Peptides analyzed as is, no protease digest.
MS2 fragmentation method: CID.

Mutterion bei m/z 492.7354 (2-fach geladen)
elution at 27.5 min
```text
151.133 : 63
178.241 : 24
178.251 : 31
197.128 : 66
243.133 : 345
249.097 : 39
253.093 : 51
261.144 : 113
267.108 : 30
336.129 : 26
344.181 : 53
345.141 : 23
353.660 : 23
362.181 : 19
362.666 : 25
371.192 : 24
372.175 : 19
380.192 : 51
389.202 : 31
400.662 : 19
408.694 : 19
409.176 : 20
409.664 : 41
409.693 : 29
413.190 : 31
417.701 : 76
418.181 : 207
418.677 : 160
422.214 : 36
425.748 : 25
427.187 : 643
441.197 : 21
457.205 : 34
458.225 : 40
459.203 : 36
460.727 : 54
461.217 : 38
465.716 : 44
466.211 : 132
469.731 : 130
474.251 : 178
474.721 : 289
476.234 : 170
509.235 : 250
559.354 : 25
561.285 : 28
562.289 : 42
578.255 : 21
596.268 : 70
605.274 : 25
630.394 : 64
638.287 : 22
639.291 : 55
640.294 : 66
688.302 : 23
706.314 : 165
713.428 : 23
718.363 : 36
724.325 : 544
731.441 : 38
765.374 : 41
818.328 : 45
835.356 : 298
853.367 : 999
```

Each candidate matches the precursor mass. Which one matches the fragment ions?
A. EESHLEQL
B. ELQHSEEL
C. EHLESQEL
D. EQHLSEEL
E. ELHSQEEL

The peptide is EHLESQEL (C). Tally of matched b and y ions: 4 for A, 7 for B, 13 for C, 5 for D and 8 for E.

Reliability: 99%
Peak assignments: 853.367: b7, 427.187: b7²⁺, 724.325: b6, 243.133: y2-H2O, 835.356: b7-H2O, 509.235: b4, 418.181: b7-H2O²⁺, 476.234: y4, 706.314: b6-H2O, 418.677: b7-NH3²⁺, 261.144: y2, 596.268: b5, 380.192: b3, 458.225: y4-H2O, 249.097: b2-H2O, 459.203: y4-NH3, 718.363: y6, 389.202: y3, 267.108: b2, 605.274: y5, 362.666: b6²⁺, 371.192: y3-H2O, 353.660: b6-H2O²⁺, 345.141: int(ESQ), 578.255: b5-H2O, 362.181: b3-H2O, 372.175: y3-NH3